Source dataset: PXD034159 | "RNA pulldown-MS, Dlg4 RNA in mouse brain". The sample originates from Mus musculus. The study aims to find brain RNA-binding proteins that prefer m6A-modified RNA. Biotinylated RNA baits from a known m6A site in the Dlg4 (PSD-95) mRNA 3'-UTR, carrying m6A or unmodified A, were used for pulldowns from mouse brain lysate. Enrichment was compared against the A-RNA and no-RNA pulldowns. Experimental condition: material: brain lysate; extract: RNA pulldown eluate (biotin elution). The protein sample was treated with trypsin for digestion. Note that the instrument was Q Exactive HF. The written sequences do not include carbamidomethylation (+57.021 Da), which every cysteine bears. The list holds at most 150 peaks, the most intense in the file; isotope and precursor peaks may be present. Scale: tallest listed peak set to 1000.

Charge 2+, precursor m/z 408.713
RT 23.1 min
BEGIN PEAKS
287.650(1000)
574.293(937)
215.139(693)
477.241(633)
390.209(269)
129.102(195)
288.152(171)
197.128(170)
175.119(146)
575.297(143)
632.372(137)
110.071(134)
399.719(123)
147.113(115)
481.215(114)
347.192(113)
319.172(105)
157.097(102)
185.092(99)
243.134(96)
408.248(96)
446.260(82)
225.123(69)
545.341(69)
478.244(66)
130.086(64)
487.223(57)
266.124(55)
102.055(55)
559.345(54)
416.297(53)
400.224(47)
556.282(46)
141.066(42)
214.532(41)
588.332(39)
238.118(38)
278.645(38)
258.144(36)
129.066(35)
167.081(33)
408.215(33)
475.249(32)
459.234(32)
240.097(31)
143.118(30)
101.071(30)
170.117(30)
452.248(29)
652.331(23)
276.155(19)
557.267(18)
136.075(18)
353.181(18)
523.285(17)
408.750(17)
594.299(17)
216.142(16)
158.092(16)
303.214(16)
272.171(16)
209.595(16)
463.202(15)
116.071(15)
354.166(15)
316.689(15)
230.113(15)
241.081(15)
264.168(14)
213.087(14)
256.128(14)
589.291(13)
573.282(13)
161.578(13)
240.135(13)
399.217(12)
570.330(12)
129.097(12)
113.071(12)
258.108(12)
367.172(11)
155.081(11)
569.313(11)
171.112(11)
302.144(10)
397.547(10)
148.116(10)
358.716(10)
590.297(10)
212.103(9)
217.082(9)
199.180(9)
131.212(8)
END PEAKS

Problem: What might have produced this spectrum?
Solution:
1) ELPSAGSR, high, 99%

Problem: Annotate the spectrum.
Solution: int(AG-CO) 101.071, a1 102.055, int(AG) 129.066, int(PS-CO) 157.097, y1-NH3 158.092, int(PS-H2O) 167.081, y1 175.119, int(PS) 185.092, a2 215.139, a2 isotope 216.142, b2-H2O 225.123, int(PSA-H2O) 238.118, b2 243.134, int(PSA) 256.128, y6-H2O^2+ 278.645, y6^2+ 287.650, y6^2+ isotope 288.152, y3-NH3 302.144, y3 319.172, y4 390.209, y5-H2O 459.234, y5 477.241, y5 isotope 478.244, y6-H2O 556.282, y6-NH3 557.267, y6 574.293, y6 isotope 575.297